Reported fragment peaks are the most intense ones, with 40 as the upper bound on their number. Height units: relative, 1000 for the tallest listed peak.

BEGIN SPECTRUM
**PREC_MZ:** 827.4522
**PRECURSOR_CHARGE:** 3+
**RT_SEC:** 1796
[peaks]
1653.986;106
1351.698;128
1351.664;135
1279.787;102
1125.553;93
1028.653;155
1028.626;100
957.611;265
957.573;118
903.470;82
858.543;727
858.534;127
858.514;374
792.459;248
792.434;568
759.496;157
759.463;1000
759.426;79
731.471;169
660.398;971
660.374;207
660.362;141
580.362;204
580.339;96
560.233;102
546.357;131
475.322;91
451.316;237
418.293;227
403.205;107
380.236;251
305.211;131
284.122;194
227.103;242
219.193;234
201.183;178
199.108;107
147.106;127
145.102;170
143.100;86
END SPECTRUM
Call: [iTRAQ8plex]-LGANVVVATPEGFEPDEK[iTRAQ8plex]
Estimated probability: 0.99
Precursor error: -2.9 ppm
Explained intensity: 58%
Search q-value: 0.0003
Taxon: Thermococcus eurythermalis
Neutral mass: 2479.335 Da
Matched peaks:
451.316,y1
580.362,y2
792.434,y4
1125.553,y7
1351.664,y9
418.293,b1
475.322,b2
546.357,b3
660.398,b4
759.463,b5
858.534,b6
957.611,b7
1028.653,b8
903.470,y5-H2O
731.471,a5
199.108,internal TP
227.103,internal PE
284.122,internal PEG
560.233,internal PEGFE
305.211,tag ion

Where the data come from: The sample originates from Thermococcus eurythermalis. Recorded for this sample: strain: A501; material: cells; medium: Thermococcales rich medium; genome: CP008887-CP008888. The protease here was trypsin. Acquisition was done on TripleTOF 5600.